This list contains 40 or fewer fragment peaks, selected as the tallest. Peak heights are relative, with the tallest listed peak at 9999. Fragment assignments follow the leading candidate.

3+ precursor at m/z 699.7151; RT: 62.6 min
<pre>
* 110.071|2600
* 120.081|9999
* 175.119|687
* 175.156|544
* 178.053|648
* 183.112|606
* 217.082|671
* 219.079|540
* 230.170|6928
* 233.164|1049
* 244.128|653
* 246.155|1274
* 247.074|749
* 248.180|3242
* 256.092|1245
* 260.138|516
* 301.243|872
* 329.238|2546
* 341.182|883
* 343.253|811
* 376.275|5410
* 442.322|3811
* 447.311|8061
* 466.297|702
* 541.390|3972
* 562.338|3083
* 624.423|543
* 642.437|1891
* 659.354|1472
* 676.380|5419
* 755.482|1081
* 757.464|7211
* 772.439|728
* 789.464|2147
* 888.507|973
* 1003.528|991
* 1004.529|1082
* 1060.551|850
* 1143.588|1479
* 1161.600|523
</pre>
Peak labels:
376.275 → y1
447.311 → y2
562.338 → y3
676.380 → y4
789.464 → y5
329.238 → b1
442.322 → b2
541.390 → b3
642.437 → b4
757.464 → b5
888.507 → b6
1003.528 → b7
1060.551 → b8
1161.600 → b9
659.354 → y4-NH3
772.439 → y5-NH3
624.423 → b4-H2O
1143.588 → b9-H2O
301.243 → a1
217.082 → int TD
219.079 → int DM-CO
247.074 → int DM
120.081 → F immonium
230.170 → whole tag
1004.529 → b7 iso1
Interpretation: [TMT6plex]-VIVTDMDGTFLNDAK[TMT6plex]
Chance of being right: 99%
Other contenders: -
Modified residues: a TMT 6/10/11-plex tag on the N-terminus and a TMT 6/10/11-plex tag on K15 | Elemental formula: C87[13C]8H155N19[15N]2O29S | Calculated mass: 2096.1229 Da | Precursor error: +0.3 ppm | Explained intensity: 81% | Measured neutral mass: 2096.123 Da | Residues the ladder does not order: none

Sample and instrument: Enzymatic digestion was performed using trypsin.